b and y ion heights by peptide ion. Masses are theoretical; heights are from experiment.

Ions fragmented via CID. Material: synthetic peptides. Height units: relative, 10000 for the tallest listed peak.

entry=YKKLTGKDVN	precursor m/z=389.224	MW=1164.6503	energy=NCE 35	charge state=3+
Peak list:
133.06 <2308> "y1"
232.13 <577> "y2"
267.18 <962> "b4^2+"
292.17 <1346> "b2"
317.70 <2885> "b5^2+"
346.21 <962> "b6^2+"
410.26 <577> "b7^2+"
420.26 <962> "b3"
437.75 <2885> "y8^2+"
467.77 <3654> "b8^2+"
501.80 <6538> "y9^2+"
517.31 <10000> "b9^2+"
532.27 <4038> "y5"
533.34 <2115> "b4"
633.32 <1538> "y6"
634.39 <577> "b5"
746.40 <192> "y7"
//

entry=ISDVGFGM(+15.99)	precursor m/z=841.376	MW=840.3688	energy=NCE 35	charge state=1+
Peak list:
316.15 <300> "b3"
370.14 <3799> "y3"
415.22 <300> "b4"
427.16 <8799> "y4"
472.24 <800> "b5"
526.23 <5000> "y5"
619.31 <10000> "b6"
641.26 <4500> "y6"
676.33 <6201> "b7"
728.29 <1300> "y7"
//

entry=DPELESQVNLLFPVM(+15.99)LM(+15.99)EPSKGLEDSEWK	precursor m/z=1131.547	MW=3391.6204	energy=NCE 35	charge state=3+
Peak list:
342.13 <300> "b3"
455.21 <500> "b4"
462.23 <100> "y3"
549.27 <600> "y4"
584.26 <1200> "b5"
638.31 <200> "y11^2+"
664.29 <300> "y5"
671.29 <400> "b6"
702.84 <100> "y12^2+"
776.35 <200> "y13^2+"
793.34 <500> "y6"
799.35 <1000> "b7"
832.90 <500> "y14^2+"
898.42 <2000> "b8"
906.42 <500> "y7"
955.95 <200> "y16^2+"
963.44 <800> "y8"
1004.47 <9102> "y17^2+"
1012.46 <600> "b9"
1078.01 <10000> "y18^2+"
1091.54 <500> "y9"
1191.09 <1600> "y20^2+"
1215.60 <600> "b21^2+"
1238.63 <2600> "b11"
1248.11 <7002> "y21^2+"
1275.62 <600> "y11"
1297.65 <4900> "y22^2+"
1300.65 <1000> "b23^2+"
1361.68 <1400> "y23^2+"
1365.17 <200> "b24^2+"
1385.69 <1700> "b12"
1405.19 <5298> "y24^2+"
1422.69 <200> "b25^2+"
1469.71 <3899> "y25^2+"
1482.75 <100> "b13"
1526.26 <600> "y26^2+"
1530.73 <300> "b27^2+"
1551.70 <100> "y13"
1581.82 <200> "b14"
1590.78 <300> "y27^2+"
1623.76 <100> "b28^2+"
//

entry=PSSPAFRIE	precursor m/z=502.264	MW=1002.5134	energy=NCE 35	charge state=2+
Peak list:
185.09 <1300> "b2"
261.14 <300> "y2"
272.12 <1400> "b3"
318.18 <400> "y5^2+"
366.71 <2700> "y6^2+"
369.18 <300> "b4"
372.20 <600> "b7^2+"
410.22 <2300> "y7^2+"
417.25 <900> "y3"
428.74 <2600> "b8^2+"
440.21 <1300> "b5"
564.31 <2500> "y4"
587.28 <1200> "b6"
635.35 <2100> "y5"
732.40 <10000> "y6"
743.38 <400> "b7"
819.44 <4299> "y7"
856.47 <200> "b8"
906.47 <1300> "y8"
//

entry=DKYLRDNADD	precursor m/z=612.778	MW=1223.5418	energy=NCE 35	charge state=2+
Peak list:
244.13 <1000> "b2"
249.07 <700> "y2"
320.11 <200> "y3"
396.21 <300> "b6^2+"
407.19 <1300> "b3"
434.15 <500> "y4"
453.23 <600> "b7^2+"
488.75 <2800> "b8^2+"
491.22 <500> "y8^2+"
520.28 <1100> "b4"
546.26 <10000> "b9^2+"
549.18 <700> "y5"
555.26 <9800> "y9^2+"
676.38 <1500> "b5"
705.28 <1899> "y6"
791.40 <2400> "b6"
818.36 <4099> "y7"
905.45 <500> "b7"
976.48 <700> "b8"
981.43 <6802> "y8"
//

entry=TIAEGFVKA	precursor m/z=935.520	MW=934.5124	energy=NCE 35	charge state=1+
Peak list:
286.18 <500> "b3"
317.22 <1250> "y3"
415.22 <2500> "b4"
464.29 <1500> "y4"
472.24 <2250> "b5"
521.31 <8252> "y5"
619.31 <6748> "b6"
650.35 <5498> "y6"
718.38 <8252> "b7"
721.39 <10000> "y7"
846.47 <5498> "b8"
//

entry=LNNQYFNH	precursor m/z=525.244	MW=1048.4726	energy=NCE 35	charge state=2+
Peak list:
156.08 <10000> "y1"
228.13 <3635> "b2"
270.12 <1818> "y2"
342.18 <909> "b3"
411.68 <2727> "y6^2+"
417.19 <5454> "y3"
468.70 <4546> "y7^2+"
470.24 <1818> "b4"
580.25 <7271> "y4"
633.30 <1818> "b5"
708.31 <1818> "y5"
822.35 <8184> "y6"
//

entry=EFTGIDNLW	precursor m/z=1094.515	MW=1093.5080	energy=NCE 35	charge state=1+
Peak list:
547.25 <328> "y4"
548.27 <656> "b5"
660.34 <328> "y5"
663.30 <820> "b6"
717.36 <656> "y6"
777.34 <1476> "b7"
818.40 <1476> "y7"
890.43 <10000> "b8"
//

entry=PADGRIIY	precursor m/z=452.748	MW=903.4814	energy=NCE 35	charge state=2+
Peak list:
169.10 <1600> "b2"
182.08 <1500> "y1"
249.13 <500> "b5^2+"
284.12 <1000> "b3"
295.17 <500> "y2"
305.67 <2100> "b6^2+"
362.21 <10000> "b7^2+"
497.25 <400> "b5"
564.35 <100> "y4"
610.33 <2200> "b6"
621.37 <1600> "y5"
723.41 <3101> "b7"
736.40 <7798> "y6"
807.44 <3501> "y7"
//

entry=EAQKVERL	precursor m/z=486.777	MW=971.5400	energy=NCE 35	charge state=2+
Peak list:
201.09 <200> "b2"
288.20 <1700> "y2"
322.71 <1100> "y5^2+"
329.15 <900> "b3"
386.74 <1600> "y6^2+"
417.25 <5601> "y3"
421.23 <10000> "b7^2+"
422.26 <3899> "y7^2+"
457.24 <700> "b4"
516.31 <9102> "y4"
556.31 <900> "b5"
644.41 <4900> "y5"
685.35 <600> "b6"
772.47 <700> "y6"
841.45 <200> "b7"
//

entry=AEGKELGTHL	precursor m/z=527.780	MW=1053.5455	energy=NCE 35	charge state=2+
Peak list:
201.09 <600> "b2"
269.16 <900> "y2"
370.21 <200> "y3"
386.20 <300> "b4"
399.23 <200> "y7^2+"
427.74 <10000> "y8^2+"
462.23 <3999> "b9^2+"
492.26 <700> "y9^2+"
515.25 <600> "b5"
540.31 <1300> "y5"
628.33 <900> "b6"
669.36 <2000> "y6"
685.35 <200> "b7"
786.40 <1000> "b8"
797.45 <200> "y7"
854.47 <1899> "y8"
923.46 <100> "b9"
//